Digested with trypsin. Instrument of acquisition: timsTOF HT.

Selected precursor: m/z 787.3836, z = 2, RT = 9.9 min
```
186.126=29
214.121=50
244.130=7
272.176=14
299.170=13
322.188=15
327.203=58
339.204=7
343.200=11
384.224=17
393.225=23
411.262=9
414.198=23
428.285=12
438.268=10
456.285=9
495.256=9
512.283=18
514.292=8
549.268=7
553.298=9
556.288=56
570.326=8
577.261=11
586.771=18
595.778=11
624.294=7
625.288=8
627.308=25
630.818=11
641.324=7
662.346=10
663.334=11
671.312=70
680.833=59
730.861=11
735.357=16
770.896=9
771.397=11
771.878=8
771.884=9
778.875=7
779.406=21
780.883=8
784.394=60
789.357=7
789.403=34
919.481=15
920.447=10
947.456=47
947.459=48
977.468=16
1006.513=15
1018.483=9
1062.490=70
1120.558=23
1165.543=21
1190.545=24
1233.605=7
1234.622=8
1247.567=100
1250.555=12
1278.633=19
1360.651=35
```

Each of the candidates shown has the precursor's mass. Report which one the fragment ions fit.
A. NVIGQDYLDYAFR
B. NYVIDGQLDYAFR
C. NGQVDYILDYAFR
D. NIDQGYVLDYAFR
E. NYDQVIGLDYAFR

A, namely NVIGQDYLDYAFR. How many b and y ions match? 19 for A, 6 for B, 6 for C, 6 for D and 6 for E.

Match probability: 99%
Peak labels:
| m/z | ion |
|---|---|
| 186.13 | a2 |
| 214.12 | b2 |
| 299.17 | int. IGQ |
| 322.19 | y2 |
| 327.20 | b3 |
| 384.22 | b4 |
| 393.23 | y3 |
| 414.20 | int. IGQD |
| 495.26 | b5-NH3 |
| 512.28 | b5 |
| 556.29 | y4 |
| 586.77 | y9-H2O 2+ |
| 595.78 | y9 2+ |
| 624.29 | y10 2+ |
| 627.31 | b6 |
| 671.31 | y5 |
| 680.83 | y11 2+ |
| 778.88 | precursor-NH3 2+ |
| 784.39 | y6 |
| 947.46 | y7 |
| 1018.48 | b9 |
| 1062.49 | y8 |
| 1190.55 | y9 |
| 1247.57 | y10 |
| 1360.65 | y11 |